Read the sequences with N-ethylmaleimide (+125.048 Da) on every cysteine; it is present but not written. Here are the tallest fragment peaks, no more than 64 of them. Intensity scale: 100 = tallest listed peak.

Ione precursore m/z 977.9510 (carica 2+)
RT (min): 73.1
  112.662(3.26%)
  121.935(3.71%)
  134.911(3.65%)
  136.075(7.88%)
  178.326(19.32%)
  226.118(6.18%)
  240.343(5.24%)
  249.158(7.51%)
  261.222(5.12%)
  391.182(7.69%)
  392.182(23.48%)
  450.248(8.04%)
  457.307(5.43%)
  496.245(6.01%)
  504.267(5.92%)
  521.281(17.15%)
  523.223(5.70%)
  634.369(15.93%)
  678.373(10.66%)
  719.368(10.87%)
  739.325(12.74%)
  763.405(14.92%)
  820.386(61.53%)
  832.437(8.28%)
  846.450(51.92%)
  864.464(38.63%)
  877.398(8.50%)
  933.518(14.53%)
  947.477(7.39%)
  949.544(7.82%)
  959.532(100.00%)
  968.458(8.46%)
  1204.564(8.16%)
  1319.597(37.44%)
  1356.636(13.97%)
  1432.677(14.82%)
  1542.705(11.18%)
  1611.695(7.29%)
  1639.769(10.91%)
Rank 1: LYDMLDEQDLTNLDEK - near certain, 99%
Theoretical neutral mass: 1953.8877 Da | Intensity explained: 24% | Bonds covered: 9 of 15 | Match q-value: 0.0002
Matched peaks:
- y11, 1319.597
- b3, 392.182
- y12, 1432.677
- y6, 719.368
- y7, 832.437
- y10, 1204.564
- Imm-Y, 136.075
- y3, 391.182
- a2, 249.158
- y8, 947.477
- y4, 504.267
- b4, 523.223

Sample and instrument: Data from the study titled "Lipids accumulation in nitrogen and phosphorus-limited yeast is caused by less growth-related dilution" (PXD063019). Organisms in this study: Yarrowia lipolytica and Rhodotorula toruloides. Recorded for this sample: strain: IFO0880; material: cells; method: label-free data-dependent acquisition, Orbitrap Fusion Lumos. The digestion used trypsin. Fragmentation was done with HCD.